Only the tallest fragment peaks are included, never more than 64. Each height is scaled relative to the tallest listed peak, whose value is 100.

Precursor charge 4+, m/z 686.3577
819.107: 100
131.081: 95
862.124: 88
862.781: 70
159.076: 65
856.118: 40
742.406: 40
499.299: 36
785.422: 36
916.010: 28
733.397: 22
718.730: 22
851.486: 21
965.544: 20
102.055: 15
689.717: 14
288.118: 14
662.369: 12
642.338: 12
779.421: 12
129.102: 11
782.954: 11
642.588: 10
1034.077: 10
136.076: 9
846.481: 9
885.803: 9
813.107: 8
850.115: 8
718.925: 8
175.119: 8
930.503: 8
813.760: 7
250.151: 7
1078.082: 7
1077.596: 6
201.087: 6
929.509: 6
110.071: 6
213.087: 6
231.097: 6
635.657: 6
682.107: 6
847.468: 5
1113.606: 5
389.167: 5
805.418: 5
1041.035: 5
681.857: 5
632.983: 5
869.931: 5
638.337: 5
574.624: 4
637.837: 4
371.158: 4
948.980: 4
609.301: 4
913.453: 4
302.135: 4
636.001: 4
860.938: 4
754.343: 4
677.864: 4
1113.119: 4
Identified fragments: 175.119 [y1 +R], 499.299 [y4 +PQV], 250.151 [y4 2+], 662.369 [y5 +Y], 733.397 [y6 +A], 846.481 [y7 +L], 718.925 [y12 2+], 782.954 [y13 2+ +Q], 851.486 [y14 2+ +H], 916.010 [y15 2+ +E], 965.544 [y16 2+ +V], 1034.077 [y17 2+ +H], 689.717 [y17 3+], 1077.596 [y18 2+ +S], 718.730 [y18 3+], 1113.119 [y19 2+ +A], 742.406 [y19 3+], 785.422 [y20 3+ +E], 819.107 [y21 3+ +T], 862.124 [y22 3+ +E], 885.803 [y23 3+ +A], 159.076 [b2 +SA], 288.118 [b3 +E], 389.167 [b4 +T], 913.453 [b16 2+], 609.301 [b16 3+], 948.980 [b17 2+ +A], 632.983 [b17 3+], 1041.035 [b19 2+ +LA], 371.158 [b4-H2O], 131.081 [a2], 681.857 [prec-H2O 4+], 682.107 [prec-NH3 4+], 201.087 [internal-AE], 213.087 [internal-ET-H2O], 231.097 [internal-ET], 302.135 [internal-AET], 102.055 [imm E], 110.071 [imm H], 136.076 [imm Y]
Interpretation: SAETEASHVEHQIRLHALAYPQVR (0.85) or SAETEASHVEHQLRLHALAYPQVR (0.15)
I/L variants: identical fragment masses.
Molecular formula: C119H188N38O37
Share of listed intensity explained: 75%
Organism: Akkermansia muciniphila
Measured neutral mass: 2741.402 Da

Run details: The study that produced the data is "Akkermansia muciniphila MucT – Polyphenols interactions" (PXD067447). Organism of origin: Akkermansia muciniphila ATCC BAA-835. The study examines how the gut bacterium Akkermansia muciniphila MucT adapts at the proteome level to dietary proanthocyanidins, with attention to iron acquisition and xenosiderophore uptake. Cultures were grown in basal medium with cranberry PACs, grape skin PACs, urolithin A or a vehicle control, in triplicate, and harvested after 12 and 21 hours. enzyme=trypsin. Acquired on Orbitrap Exploris 480 with HCD.